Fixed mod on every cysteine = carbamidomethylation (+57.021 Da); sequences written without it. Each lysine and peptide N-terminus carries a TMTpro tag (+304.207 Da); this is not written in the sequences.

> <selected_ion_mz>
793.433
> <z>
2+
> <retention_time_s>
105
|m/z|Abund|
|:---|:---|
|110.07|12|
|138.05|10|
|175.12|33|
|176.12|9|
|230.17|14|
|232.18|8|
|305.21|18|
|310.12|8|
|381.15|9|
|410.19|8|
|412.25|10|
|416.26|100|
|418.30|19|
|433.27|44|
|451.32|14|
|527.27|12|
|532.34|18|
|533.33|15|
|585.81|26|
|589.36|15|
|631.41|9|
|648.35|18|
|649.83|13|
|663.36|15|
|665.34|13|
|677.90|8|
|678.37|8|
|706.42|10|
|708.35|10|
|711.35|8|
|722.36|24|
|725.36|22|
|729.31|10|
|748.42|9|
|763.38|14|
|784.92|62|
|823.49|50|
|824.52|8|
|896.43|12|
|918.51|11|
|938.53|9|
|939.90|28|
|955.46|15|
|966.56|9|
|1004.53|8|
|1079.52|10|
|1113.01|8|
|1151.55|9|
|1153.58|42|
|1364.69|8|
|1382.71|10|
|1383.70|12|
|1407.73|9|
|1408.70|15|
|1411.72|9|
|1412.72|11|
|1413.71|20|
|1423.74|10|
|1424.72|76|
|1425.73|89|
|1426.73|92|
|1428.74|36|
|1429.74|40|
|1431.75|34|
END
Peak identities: [(175.12, "y1"), (416.26, "y4"), (725.36, "y7"), (955.46, "y9"), (1153.58, "y11"), (433.27, "b1"), (532.34, "b2"), (631.41, "b3"), (918.51, "b6"), (585.81, "b8++"), (649.83, "b10++"), (708.35, "y7-NH3"), (784.92, "prec-NH3++"), (381.15, "internal-GHDA"), (110.07, "immonium H"), (305.21, "intact tag"), (176.12, "y1 iso1")]
Match: QVVTEGHDAGLR (confidence 99%)
Mods: only the fixed ones
Chemical formula: C61[13C]7H113N19[15N]2O22
Theoretical neutral mass: 1584.8545 Da
Matched intensity: 34%
Cleavages seen: 8 of 11
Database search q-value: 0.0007
From protein: Periaxin (PRX, Q9BXM0)
Position in protein: 1133-1144
Protein's organism: Homo sapiens
Measured neutral mass: 1584.851 Da
Stretches of unproven order: T4-E5, H7-D8, A9-G10

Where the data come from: The sample was obtained from Homo sapiens. Sample details: run type: fraction series; material: spinal cord tissue; extract: high-pH reversed-phase peptide fraction; fraction: 49. Digestion was done with trypsin. Acquisition: HCD on Orbitrap Astral.